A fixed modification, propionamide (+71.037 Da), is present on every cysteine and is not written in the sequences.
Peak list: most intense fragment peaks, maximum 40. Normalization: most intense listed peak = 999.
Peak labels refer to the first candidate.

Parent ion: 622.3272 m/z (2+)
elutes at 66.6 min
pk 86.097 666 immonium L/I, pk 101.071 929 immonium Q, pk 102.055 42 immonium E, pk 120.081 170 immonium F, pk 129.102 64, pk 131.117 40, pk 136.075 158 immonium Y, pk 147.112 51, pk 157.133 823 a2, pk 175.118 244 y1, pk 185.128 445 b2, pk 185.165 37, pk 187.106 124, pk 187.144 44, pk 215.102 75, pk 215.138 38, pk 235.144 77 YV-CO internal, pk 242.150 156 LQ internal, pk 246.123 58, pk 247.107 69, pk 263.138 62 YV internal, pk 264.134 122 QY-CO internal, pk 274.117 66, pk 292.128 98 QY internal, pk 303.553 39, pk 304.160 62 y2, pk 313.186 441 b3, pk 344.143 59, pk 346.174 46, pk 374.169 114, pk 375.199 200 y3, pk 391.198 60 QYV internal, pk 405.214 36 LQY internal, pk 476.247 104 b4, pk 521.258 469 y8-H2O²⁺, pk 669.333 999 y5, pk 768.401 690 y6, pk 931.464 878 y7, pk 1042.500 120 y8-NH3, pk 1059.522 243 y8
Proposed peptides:
  ALQYVFFAER: high, 99%
Modifications: none; Calculated mass: 1242.6397 Da; Bond coverage: 7 of 9; From protein: Peroxisomal bifunctional enzyme (EHHADH, A0AAA9SND8); Taxon: Bos taurus; Stretches of unproven order: A1-L2

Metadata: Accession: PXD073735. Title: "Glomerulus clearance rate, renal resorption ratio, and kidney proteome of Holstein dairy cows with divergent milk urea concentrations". The sample derives from Bos taurus. The peptides result from digestion with trypsin. Data acquired on Q Exactive HF.